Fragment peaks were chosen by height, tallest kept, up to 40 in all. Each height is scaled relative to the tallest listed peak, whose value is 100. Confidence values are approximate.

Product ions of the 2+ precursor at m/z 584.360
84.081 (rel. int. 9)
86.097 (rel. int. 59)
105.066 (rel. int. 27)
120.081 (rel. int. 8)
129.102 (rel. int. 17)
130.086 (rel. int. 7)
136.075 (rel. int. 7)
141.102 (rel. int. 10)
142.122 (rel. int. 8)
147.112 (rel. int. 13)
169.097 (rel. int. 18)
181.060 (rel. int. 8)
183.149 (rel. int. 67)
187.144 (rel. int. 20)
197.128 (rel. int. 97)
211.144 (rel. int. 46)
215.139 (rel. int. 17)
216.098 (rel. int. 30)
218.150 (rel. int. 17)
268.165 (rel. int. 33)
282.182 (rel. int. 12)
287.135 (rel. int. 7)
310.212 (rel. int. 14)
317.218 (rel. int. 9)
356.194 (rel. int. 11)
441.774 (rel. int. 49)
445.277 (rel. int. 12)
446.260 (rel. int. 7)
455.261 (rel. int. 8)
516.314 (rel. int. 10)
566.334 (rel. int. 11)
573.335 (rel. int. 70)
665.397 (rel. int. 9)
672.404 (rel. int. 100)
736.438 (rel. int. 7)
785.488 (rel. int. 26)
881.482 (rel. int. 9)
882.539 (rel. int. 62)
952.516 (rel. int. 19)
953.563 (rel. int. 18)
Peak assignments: 147.11: y1; 218.15: y2; 317.22: y3; 445.28: y5; 516.31: y6; 573.34: y7; 672.40: y8; 785.49: y9; 882.54: y10; 441.77: y10^2; 215.14: b2; 129.10: y1-18; 130.09: y1-17; 197.13: b2-18; 268.17: b3-18; 187.14: a2; 141.10: internal-AP-28; 169.10: internal-AP; 183.15: internal-PI-28; 211.14: internal-PI; 282.18: internal-API; 310.21: internal-PIV; 84.08: imm. K-17; 86.10: imm. L/I
Sequence: LTAPIVGAGAVAK (prob. 0.99)
Molecular formula: C53H94N14O15
Share of listed intensity explained: 80%
Cleavages seen: 10 of 12
Precursor neutral mass: 1166.705 Da
Order not shown by the fragments: L1-T2, G9-A10

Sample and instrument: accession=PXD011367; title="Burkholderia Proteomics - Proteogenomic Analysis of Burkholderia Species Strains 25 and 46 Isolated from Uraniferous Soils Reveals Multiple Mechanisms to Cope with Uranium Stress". The sample was taken from Burkholderia sp. H5.7(2011). Recorded for this sample: strain: SRS-46; genome: SAMN08567954; material: cells; treatment: uranyl nitrate; dose: 1000 µM uranium; time: 1 day; medium: 4 M medium with 0.04% yeast extract. Digestion protease: trypsin. MS instrument: Q Exactive.